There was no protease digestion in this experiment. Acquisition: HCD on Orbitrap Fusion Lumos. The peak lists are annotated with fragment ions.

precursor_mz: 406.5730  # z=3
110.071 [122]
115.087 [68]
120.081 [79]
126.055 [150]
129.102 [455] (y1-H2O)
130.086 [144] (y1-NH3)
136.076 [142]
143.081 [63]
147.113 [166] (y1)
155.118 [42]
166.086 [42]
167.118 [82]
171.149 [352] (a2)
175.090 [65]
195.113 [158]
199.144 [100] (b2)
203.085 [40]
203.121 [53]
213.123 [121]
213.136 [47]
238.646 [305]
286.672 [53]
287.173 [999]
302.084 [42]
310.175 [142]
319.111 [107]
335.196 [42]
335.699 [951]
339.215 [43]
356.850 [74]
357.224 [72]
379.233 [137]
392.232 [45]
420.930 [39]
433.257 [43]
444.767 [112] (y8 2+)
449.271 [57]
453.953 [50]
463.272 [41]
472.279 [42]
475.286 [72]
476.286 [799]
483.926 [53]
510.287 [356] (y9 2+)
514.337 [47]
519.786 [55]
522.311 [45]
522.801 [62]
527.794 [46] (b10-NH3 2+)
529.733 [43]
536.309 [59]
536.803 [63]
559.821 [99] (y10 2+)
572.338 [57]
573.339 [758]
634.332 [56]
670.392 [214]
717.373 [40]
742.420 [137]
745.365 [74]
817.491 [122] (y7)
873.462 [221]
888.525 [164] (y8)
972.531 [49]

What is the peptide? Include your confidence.
  VVMAADRSLKK, probability 99%

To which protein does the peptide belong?
Testis-specific Y-encoded-like protein 1 (TSPYL1, Q9H0U9), residues 113 to 123.

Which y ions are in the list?
y1, y7, y8, y9 and y10.

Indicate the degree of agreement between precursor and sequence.
Theoretical m/z = 406.5727, thus error = +0.8 ppm.

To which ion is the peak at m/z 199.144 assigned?
Identity of m/z 199.144: b2 - the first 2 residues (VV), charge 1+.